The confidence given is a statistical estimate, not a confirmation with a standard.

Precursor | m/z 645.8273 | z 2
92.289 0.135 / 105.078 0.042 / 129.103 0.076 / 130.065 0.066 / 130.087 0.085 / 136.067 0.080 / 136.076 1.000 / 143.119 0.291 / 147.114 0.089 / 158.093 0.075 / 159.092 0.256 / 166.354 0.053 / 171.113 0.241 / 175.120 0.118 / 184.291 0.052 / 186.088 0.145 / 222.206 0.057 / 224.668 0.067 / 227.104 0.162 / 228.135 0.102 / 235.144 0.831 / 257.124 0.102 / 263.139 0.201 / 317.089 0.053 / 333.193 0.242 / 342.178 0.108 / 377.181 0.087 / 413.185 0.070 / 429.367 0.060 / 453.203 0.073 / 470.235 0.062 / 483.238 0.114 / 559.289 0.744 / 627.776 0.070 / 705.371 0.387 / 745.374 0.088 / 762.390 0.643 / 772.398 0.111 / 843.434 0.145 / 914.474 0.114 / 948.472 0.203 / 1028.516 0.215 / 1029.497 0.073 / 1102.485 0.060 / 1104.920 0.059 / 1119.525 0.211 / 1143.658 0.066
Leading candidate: YVNAANVPEWK (almost certain, 99%)
Modified residues: none | Calculated mass: 1289.6404 Da | Error: -0.3 ppm | Intensity explained: 57% | Precursor neutral mass: 1289.640 Da
Assignments:
147.114 y1
333.193 y2
559.289 y4
772.398 y6
843.434 y7
914.474 y8
1028.516 y9
263.139 b2
377.181 b3
129.103 y1-H2O
130.087 y1-NH3
235.144 a2
158.093 internal NA-CO
186.088 internal NA
227.104 internal PE
257.124 internal NAA
413.185 internal PEW
136.076 imm. Y
159.092 imm. W

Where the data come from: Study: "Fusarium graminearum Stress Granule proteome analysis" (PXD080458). organism=Fusarium graminearum. Sample details: extract: stress granule-enriched fraction. Protease: trypsin. The experiment used Q Exactive as its mass spectrometer.